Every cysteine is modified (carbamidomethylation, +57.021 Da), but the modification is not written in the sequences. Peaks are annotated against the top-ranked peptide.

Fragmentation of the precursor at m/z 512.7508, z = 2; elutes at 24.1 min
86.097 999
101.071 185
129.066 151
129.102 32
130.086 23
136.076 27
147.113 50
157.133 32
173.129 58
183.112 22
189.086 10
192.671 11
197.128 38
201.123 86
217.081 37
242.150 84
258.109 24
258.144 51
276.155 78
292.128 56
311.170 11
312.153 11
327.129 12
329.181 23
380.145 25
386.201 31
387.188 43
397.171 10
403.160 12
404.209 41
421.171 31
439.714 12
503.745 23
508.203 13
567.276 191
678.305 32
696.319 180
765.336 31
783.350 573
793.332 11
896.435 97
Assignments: 147.113 = y1 +K, 276.155 = y2 +E, 404.209 = y3 +Q, 567.276 = y4 +Y, 696.319 = y5 +E, 783.350 = y6 +S, 896.435 = y7 +L, 129.066 = b2 +GA, 242.150 = b3 +L, 329.181 = b4 +S, 129.102 = y1-18, 130.086 = y1-17, 258.144 = y2-18, 386.201 = y3-18, 387.188 = y3-17, 678.305 = y5-18, 765.336 = y6-18, 439.714 = y7-18(2+), 311.170 = b4-18, 101.071 = a2, 503.745 = precursor-18(2+), 173.129 = int LS-28, 183.112 = int LS-18, 189.086 = int SE-28, 201.123 = int LS, 217.081 = int SE, 258.109 = int QE, 292.128 = int YQ, 380.145 = int SEY, 403.160 = int EYQ-18, 421.171 = int EYQ, 508.203 = int SEYQ, 86.097 = immonium L/I, 136.076 = immonium Y
Leading candidate: GALSEYQEK (0.99)
Modifications: none
Formula: C44H69N11O17
Error: -0.2 ppm
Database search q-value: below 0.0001
Stretches of unproven order: G1-A2

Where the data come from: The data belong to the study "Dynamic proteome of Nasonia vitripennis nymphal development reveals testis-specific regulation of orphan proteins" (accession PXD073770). The origin of the sample is Nasonia vitripennis. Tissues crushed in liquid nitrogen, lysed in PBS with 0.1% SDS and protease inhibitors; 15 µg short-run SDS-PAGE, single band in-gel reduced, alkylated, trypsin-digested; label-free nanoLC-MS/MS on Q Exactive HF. Enzyme used for proteolysis: trypsin. Spectra were acquired on Q Exactive HF.